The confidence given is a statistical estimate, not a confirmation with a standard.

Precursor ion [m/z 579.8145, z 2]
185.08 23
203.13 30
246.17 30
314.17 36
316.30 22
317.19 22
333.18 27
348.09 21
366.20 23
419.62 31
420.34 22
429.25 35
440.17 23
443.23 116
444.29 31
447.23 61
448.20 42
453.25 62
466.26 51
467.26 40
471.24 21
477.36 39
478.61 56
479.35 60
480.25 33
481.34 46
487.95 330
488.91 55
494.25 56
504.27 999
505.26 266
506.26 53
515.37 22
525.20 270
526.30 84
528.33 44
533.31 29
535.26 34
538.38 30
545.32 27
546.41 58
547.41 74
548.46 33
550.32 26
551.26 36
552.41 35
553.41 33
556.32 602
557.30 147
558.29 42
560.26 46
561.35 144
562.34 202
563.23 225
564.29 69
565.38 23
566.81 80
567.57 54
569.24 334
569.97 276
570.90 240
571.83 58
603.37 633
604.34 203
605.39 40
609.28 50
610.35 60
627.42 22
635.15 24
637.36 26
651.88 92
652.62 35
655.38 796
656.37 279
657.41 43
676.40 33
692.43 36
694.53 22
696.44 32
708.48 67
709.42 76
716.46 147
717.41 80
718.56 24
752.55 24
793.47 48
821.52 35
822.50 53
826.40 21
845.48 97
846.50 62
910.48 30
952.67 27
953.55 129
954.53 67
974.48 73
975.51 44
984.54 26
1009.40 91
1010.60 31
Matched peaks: 504.27 = y4 | 655.38 = b6 | 603.37 = y5 | 556.32 = b5 | 487.95 = y8++ | 656.37 = b6 13C | 505.26 = y4 13C | 604.34 = y5 13C | 557.30 = b5 13C | 716.46 = y6 | 443.23 = b4 | 845.48 = y7 | 717.41 = y6 13C | 974.48 = y8 | 846.50 = y7 13C | 975.51 = y8 13C | 314.17 = b3 | 444.29 = b4 13C | 538.38 = b5-H2O | 637.36 = b6-H2O | 984.54 = b9 | 185.08 = b2
Candidate: AIEEIVPTMR (confidence 99%)
Formula: C50H87N13O16S | Mass error: +2.6 ppm | Matched intensity: 51% | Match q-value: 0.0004

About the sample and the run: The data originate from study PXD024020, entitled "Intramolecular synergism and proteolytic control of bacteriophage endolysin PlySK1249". Species listed for the study: Streptococcus agalactiae FSL S3-026 and Streptococcus dysgalactiae subsp. equisimilis SK1249. Enzyme: trypsin. Low-resolution MS/MS; allow 0.5 m/z on fragment masses.